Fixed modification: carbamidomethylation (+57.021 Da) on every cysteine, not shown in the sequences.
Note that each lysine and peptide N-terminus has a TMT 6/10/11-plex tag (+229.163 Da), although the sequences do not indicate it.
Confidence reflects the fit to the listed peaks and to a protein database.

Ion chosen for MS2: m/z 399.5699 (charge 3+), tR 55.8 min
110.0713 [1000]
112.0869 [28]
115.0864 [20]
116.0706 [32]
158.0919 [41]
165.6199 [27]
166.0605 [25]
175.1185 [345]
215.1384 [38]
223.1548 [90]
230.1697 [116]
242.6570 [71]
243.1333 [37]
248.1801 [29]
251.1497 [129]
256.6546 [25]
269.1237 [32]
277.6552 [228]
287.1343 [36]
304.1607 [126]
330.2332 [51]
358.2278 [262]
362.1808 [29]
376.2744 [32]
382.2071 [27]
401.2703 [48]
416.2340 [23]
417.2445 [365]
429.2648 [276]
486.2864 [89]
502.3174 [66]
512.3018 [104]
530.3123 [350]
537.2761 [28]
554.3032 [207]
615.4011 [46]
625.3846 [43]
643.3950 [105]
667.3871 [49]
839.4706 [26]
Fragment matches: {"175.1185": "y1 +R", "304.1607": "y2 +E", "417.2445": "y3 +L", "554.3032": "y4 +H", "277.6552": "y4^2", "667.3871": "y5 +L", "839.4706": "y7 +AT", "358.2278": "b1 +Q", "429.2648": "b2 +A", "530.3123": "b3 +T", "643.3950": "b4 +L", "158.0919": "y1-NH3", "287.1343": "y2-NH3", "537.2761": "y4-NH3", "512.3018": "b3-H2O", "625.3846": "b4-H2O", "330.2332": "a1", "401.2703": "a2", "502.3174": "a3", "615.4011": "a4", "215.1384": "internal TL", "223.1548": "internal LH-CO", "243.1333": "internal LE", "251.1497": "internal LH", "110.0713": "Imm-H", "112.0869": "Imm-R-NH3", "230.1697": "cleaved tag"}
Assignment: QATLHLER (0.99)
Precursor error: +0.2 ppm | Intensity explained: 90% | Cleavages seen: 7 of 7 | Species: Mus musculus

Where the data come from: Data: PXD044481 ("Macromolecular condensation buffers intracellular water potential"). Origin (species): Mus musculus. The sample: material: primary lung fibroblasts; tmt channels: control, hypoosmotic, hyperosmotic, low temperature, high temperature (duplicates) mixed in one run. Enzymatic digestion was performed using trypsin. Fragmentation: HCD; instrument: Q Exactive.